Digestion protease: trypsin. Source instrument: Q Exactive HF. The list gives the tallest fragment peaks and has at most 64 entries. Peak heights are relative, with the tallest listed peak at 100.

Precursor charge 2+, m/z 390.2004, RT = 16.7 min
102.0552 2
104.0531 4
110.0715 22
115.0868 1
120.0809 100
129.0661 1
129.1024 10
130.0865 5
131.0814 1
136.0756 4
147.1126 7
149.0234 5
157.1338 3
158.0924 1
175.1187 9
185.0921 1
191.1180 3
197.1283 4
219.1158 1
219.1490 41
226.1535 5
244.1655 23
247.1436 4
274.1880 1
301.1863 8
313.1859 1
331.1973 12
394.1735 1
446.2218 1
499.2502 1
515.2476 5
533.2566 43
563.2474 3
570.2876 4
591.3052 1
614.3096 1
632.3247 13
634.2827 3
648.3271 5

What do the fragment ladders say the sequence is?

For precursor m/z 390.2004 and charge 2+: neutral mass 778.386 Da.

y ions, from the C-terminus, starting at water plus a proton (19.018):
y1 147.1126: +128.0948 = K
y2 244.1655: +97.0529 = P
y3 331.1973: +87.0318 = S
y4 446.2218: +115.0245 = D
y5 533.2566: +87.0348 = S
y6 632.3247: +99.0681 = V
From the last y ion up to MH+: 147.07 = F

Result: FVSDSPK, 778.386 Da (calculated).

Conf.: 99%
Labelled peaks:
* 120.0809 = immonium F
* 129.1024 = y1-H2O
* 130.0865 = y1-NH3
* 147.1126 = y1
* 185.0921 = internal-SP
* 219.1490 = a2
* 226.1535 = y2-H2O
* 244.1655 = y2
* 247.1436 = b2
* 313.1859 = y3-H2O
* 331.1973 = y3
* 446.2218 = y4
* 515.2476 = y5-H2O
* 533.2566 = y5
* 614.3096 = y6-H2O
* 632.3247 = y6